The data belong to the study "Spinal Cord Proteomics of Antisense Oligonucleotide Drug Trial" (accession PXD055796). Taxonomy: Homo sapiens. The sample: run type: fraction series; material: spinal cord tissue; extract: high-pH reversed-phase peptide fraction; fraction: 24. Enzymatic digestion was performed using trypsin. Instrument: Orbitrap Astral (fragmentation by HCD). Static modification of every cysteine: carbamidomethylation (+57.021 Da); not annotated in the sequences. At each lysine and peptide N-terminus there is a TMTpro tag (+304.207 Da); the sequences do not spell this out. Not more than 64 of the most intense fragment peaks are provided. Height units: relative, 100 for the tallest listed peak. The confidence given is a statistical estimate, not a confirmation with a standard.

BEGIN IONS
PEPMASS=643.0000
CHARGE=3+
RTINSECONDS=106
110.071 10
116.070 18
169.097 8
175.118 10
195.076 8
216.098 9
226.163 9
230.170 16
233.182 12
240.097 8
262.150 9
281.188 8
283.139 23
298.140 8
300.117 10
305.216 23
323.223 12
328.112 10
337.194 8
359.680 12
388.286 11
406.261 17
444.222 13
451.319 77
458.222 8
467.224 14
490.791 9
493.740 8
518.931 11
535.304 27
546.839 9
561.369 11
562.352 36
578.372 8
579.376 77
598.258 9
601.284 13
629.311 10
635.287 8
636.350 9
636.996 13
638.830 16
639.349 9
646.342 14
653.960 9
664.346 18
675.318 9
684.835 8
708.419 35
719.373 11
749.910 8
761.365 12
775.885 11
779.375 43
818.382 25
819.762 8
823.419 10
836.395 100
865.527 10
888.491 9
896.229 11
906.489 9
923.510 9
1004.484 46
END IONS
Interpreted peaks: {"169.10": "int. PA", "216.10": "int. NT", "226.16": "y1²⁺", "283.14": "int. PAN", "305.22": "cleaved tag", "406.26": "b1", "451.32": "y1", "535.30": "b2", "561.37": "y2-H2O", "562.35": "y2-NH3", "579.38": "y2", "636.35": "a3", "637.00": "parent-H2O³⁺", "646.34": "b3-H2O", "664.35": "b3", "708.42": "y3", "761.37": "y11²⁺", "779.38": "b4", "818.38": "b5-H2O", "836.40": "b5", "906.49": "y5-NH3", "923.51": "y5", "1004.48": "b7"}
Rank 1: TEEDGPANTEQK
P(correct): 0.99
PTMs: only the fixed ones
Formula: C68[13C]14H133N17[15N]4O31
Calculated monoisotopic mass: 1925.9827 Da
Mass error: -2.4 ppm
Matched intensity: 61%
Bond coverage: 9 of 11
From protein: Zinc finger and SCAN domain-containing protein 18 (ZSCAN18, Q8TBC5)
Precursor neutral mass: 1925.978 Da